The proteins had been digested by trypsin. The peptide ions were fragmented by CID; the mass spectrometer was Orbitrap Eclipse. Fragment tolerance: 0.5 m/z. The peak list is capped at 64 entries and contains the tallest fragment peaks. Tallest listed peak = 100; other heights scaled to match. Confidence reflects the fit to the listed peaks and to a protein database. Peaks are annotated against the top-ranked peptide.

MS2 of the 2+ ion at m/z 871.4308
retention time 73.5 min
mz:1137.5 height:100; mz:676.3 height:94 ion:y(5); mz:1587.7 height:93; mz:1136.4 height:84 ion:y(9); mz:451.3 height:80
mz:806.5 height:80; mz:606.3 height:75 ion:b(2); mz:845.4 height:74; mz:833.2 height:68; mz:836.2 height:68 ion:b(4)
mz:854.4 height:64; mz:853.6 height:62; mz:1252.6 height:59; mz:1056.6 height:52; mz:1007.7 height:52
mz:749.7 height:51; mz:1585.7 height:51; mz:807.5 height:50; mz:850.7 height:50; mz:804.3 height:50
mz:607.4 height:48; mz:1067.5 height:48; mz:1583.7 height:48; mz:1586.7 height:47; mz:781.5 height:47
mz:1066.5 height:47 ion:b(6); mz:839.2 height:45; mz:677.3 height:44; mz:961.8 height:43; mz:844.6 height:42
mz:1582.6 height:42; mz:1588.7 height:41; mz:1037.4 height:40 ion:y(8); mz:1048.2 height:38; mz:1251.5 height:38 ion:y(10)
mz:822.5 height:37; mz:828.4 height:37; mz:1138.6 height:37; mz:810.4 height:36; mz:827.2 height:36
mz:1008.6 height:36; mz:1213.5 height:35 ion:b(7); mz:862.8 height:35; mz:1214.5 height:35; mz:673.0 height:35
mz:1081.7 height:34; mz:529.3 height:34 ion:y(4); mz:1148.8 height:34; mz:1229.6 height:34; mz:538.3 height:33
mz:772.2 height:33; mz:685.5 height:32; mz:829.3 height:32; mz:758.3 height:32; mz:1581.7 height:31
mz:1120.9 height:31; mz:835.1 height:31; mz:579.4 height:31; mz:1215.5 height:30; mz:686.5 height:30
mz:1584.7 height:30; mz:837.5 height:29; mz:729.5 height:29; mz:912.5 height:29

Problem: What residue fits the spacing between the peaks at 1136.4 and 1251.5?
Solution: The residue mass of aspartate (D) is 115.0, which matches the gap of 115.1.

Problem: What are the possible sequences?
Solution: (+304.21)-WDVMTEFPQER
Assignment confidence: almost certain, 99%
Other contenders: none found

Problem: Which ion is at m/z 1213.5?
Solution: At m/z 1213.5: b(7), corresponding to the first 7 residues (WDVMTEF), charge 1+.

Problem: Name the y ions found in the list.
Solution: y4, y5, y8, y9 and y10.

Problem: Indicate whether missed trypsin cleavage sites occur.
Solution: None present.